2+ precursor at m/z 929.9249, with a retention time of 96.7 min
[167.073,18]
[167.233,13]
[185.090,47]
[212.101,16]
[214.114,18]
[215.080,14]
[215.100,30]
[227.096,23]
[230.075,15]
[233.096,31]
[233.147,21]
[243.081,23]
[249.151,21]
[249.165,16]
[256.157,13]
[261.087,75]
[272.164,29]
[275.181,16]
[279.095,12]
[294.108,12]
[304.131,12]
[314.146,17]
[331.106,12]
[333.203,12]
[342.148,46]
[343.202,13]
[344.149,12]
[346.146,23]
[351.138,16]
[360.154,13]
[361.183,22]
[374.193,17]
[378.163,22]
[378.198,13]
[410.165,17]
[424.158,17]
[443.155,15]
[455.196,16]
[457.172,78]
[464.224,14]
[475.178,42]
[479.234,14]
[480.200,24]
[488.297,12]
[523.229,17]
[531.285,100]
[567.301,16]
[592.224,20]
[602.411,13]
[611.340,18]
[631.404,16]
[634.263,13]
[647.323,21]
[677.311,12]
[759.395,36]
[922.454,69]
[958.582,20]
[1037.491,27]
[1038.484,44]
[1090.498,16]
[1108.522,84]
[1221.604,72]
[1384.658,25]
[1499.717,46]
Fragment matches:
- internal VD, 215.10
- a2, 233.10
- b2-H2O, 243.08
- b2, 261.09
- internal DY, 279.10
- b3-H2O, 342.15
- y3-NH3, 344.15
- b3, 360.15
- y3, 361.18
- internal VDY, 378.16
- b4-H2O, 457.17
- b4, 475.18
- y5, 531.29
- y7, 759.40
- y8, 922.45
- y9, 1037.49
- y10-H2O, 1090.50
- y10, 1108.52
- y11, 1221.60
- y12, 1384.66
- y13, 1499.72
Plausible peptides:
- EMVDYIADYLDGIEGR (confidence 99%)
Modified residues: none | Calculated mass: 1857.8455 Da | Bond coverage: 10 of 15

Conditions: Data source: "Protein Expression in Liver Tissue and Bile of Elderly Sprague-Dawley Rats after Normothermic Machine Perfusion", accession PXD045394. The sample comes from Rattus norvegicus. Sample details: strain: Sprague-Dawley; material: liver tissue. The digest was prepared with trypsin. The mass spectrometer was impact II.